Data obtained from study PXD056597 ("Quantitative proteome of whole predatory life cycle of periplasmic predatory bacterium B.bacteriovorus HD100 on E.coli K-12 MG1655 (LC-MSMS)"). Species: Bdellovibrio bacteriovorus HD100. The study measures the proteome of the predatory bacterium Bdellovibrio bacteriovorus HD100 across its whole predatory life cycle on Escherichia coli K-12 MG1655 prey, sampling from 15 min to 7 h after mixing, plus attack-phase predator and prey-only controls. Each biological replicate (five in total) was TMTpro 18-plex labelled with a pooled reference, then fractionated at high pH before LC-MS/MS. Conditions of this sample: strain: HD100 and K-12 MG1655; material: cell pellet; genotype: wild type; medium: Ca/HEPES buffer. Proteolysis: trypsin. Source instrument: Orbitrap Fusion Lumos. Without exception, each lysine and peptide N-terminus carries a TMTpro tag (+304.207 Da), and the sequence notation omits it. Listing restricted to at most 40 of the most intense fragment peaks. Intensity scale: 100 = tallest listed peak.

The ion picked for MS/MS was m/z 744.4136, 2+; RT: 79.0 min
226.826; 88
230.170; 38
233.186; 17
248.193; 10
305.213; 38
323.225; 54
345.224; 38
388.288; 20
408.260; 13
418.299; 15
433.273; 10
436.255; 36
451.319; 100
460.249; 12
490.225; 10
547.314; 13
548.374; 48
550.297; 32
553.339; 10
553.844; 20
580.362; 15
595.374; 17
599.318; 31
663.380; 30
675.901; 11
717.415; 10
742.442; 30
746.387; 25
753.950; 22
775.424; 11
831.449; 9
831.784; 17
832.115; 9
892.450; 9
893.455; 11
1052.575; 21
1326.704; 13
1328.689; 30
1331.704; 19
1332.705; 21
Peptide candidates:
1) MYFFGSK	0.99
Mods: only the fixed ones
Calculated monoisotopic mass: 1486.8140 Da
Error: -0.9 ppm
Taxon: Bdellovibrio bacteriovorus
Neutral mass: 1486.813 Da
Residues whose order the peaks leave open: G5-S6
Ion assignments:
| m/z | ion |
|---|---|
| 451.319 | y1 |
| 595.374 | y3 |
| 742.442 | y4 |
| 1052.575 | y6 |
| 436.255 | b1 |
| 599.318 | b2 |
| 746.387 | b3 |
| 893.455 | b4 |
| 408.260 | a1 |
| 305.213 | intact tag |